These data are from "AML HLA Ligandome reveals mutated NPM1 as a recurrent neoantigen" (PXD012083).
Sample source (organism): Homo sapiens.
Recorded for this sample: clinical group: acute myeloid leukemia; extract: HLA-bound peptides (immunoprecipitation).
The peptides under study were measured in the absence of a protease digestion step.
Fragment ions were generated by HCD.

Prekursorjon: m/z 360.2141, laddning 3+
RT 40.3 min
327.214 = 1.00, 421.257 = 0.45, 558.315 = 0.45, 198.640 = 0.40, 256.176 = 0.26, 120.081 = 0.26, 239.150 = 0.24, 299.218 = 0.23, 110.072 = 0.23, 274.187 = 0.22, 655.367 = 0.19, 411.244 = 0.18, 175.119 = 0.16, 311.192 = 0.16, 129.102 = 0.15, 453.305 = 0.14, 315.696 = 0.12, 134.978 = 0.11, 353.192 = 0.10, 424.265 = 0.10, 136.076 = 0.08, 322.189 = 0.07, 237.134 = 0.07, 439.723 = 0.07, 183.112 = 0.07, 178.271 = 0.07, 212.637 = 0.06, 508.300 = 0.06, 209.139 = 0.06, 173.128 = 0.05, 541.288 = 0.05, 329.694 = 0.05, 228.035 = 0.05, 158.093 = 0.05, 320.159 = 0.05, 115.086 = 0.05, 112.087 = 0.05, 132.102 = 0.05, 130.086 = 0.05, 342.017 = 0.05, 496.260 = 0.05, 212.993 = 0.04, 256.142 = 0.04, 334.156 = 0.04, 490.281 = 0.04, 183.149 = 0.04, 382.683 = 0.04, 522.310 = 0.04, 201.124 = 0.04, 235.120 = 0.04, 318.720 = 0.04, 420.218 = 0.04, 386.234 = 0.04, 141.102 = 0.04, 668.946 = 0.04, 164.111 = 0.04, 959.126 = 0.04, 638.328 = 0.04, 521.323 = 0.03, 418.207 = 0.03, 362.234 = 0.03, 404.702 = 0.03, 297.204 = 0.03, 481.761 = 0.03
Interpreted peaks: 322.189: y2 | 421.257: y3 | 558.315: y4 | 655.367: y5 | 490.281: y8++ | 256.176: b2 | 327.214: b3 | 164.111: b3++ | 424.265: b4 | 212.637: b4++ | 521.323: b5 | 329.694: b6++ | 541.288: y4-NH3 | 481.761: y8-NH3++ | 239.150: b2-NH3 | 120.081: b2-NH3++ | 299.218: a3 | 209.139: internal-HV-CO | 235.120: internal-PH | 237.134: internal-HV | 110.072: immonium H | 112.087: immonium R-NH3
Proposed sequence: VRAPPHVRF
How sure: 99%
Elemental formula: C50H79N17O10
Calculated mass: 1077.6196 Da
Matched intensity: 56%
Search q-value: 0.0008
Organism: Homo sapiens
Stretches of unproven order: R8-F9